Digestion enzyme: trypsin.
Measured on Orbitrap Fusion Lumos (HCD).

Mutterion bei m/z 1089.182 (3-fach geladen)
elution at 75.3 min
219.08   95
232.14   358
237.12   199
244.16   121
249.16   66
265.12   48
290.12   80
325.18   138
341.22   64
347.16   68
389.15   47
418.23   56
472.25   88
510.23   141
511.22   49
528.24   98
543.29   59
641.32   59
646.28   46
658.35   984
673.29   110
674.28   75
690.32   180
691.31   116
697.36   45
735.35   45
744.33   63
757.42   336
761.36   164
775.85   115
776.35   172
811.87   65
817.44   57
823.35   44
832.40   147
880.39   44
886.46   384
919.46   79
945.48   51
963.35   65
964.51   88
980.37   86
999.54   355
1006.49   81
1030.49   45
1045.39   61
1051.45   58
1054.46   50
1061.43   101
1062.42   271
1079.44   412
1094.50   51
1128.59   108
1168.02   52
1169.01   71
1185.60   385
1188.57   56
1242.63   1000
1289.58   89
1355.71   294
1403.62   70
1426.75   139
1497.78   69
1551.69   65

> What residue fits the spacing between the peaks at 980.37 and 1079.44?
Taking the difference yields 99.07, in agreement with valine (V), residue mass 99.07.

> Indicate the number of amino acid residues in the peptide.
A total of 30 residues.

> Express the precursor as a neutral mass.
3264.524 Da [(m/z − 1.00728) × 3].

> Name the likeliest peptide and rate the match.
{"EGNNLYC[Carbamidomethyl]EVPINFAM[Oxidation]AALGGEIEVPTLDGR": "almost certain, 99%"}

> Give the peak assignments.
1242.63: y12
658.35: y6
1079.44: b9
1185.60: y11
886.46: y8
232.14: y2
999.54: y9
757.42: y7
1355.71: y13
1062.42: b9-NH3
690.32: internal PINFAM[Oxidation]
510.23: b5-H2O
1426.75: y14
325.18: internal PIN
691.31: b6
673.29: b6-H2O
1128.59: y10
1061.43: b9-H2O
528.24: b5
219.08: internal AM[Oxidation]
1289.58: b11
472.25: internal PINF
980.37: b8
290.12: internal AM[Oxidation]A
1403.62: b12
1497.78: y15
347.16: y3
963.35: b8-NH3
641.32: y6-NH3
543.29: y5-H2O
1051.45: a9
389.15: internal C[Carbamidomethyl]EV

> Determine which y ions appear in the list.
y2, y3, y6, y7, y8, y9, y10, y11, y12, y13, y14 and y15.

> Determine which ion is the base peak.
That's y12 at m/z 1242.63, in other words the last 12 residues (GGEIEVPTLDGR), charge 1+.